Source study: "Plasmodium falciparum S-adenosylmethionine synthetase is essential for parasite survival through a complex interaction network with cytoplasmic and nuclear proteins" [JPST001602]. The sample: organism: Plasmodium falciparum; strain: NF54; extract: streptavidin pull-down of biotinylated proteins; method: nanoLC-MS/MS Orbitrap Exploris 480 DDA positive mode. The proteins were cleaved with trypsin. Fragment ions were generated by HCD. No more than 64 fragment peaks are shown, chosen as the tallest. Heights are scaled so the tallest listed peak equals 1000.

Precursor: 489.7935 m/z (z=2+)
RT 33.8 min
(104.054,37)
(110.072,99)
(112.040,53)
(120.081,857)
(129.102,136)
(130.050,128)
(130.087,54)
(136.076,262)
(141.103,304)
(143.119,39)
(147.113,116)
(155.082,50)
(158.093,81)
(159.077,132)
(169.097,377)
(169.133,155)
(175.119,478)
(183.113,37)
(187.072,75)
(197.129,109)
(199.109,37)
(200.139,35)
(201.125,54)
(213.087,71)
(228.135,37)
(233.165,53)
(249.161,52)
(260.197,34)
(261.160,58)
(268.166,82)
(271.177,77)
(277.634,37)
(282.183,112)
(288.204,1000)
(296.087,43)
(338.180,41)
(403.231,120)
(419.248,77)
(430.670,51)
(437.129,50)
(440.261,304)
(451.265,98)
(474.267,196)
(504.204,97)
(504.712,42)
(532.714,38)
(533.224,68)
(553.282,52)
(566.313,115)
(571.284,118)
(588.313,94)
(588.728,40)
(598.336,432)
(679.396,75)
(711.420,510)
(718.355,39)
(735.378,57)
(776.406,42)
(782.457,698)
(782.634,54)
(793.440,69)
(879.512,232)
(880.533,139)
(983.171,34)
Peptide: VPALFIYR (0.99)
Mods: none; Precursor error: +2.7 ppm; Explained intensity: 56%; Bond coverage: 7 of 7; Neutral mass: 977.572 Da; Order taken from the database: none
Interpreted peaks:
imm F	120.081
y6	782.457
y5	711.420
y1	175.119
y4	598.336
int. PA	169.097
int. PA-CO	141.103
y7²⁺	440.261
imm Y	136.076
y7	879.512
a2	169.133
int. PAL	282.183
b2	197.129
y3	451.265
b3	268.166
y1-NH3	158.093
int. LF	261.160
int. LF-CO	233.165
y2	338.180